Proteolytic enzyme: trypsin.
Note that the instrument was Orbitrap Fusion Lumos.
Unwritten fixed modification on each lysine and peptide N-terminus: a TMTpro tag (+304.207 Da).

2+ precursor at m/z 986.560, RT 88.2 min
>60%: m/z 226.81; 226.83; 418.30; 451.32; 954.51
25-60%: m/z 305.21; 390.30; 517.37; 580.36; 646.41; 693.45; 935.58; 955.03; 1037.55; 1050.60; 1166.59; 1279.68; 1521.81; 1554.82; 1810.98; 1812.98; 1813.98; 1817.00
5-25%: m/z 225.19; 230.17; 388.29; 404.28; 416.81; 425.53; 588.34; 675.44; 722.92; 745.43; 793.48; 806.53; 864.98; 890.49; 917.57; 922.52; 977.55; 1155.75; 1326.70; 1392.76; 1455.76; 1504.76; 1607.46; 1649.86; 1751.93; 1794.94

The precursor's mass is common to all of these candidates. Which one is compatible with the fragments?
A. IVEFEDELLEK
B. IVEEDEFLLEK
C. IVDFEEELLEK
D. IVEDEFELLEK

The answer is A. b and y ions that find a matching peak: 19 for A, 15 for B, 14 for C and 17 for D.

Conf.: 99%
Peak annotations:
| m/z | ion |
|---|---|
| 305.21 | tag ion |
| 390.30 | a1+ |
| 418.30 | b1+ |
| 451.32 | y1+ |
| 517.37 | b2+ |
| 580.36 | y2+ |
| 646.41 | b3+ |
| 675.44 | y3-H2O+ |
| 693.45 | y3+ |
| 793.48 | b4+ |
| 806.53 | y4+ |
| 917.57 | y5-H2O+ |
| 922.52 | b5+ |
| 935.58 | y5+ |
| 977.55 | p-H2O++ |
| 1037.55 | b6+ |
| 1050.60 | y6+ |
| 1166.59 | b7+ |
| 1279.68 | b8+ |
| 1326.70 | y8+ |
| 1392.76 | b9+ |
| 1455.76 | y9+ |
| 1521.81 | b10+ |
| 1554.82 | y10+ |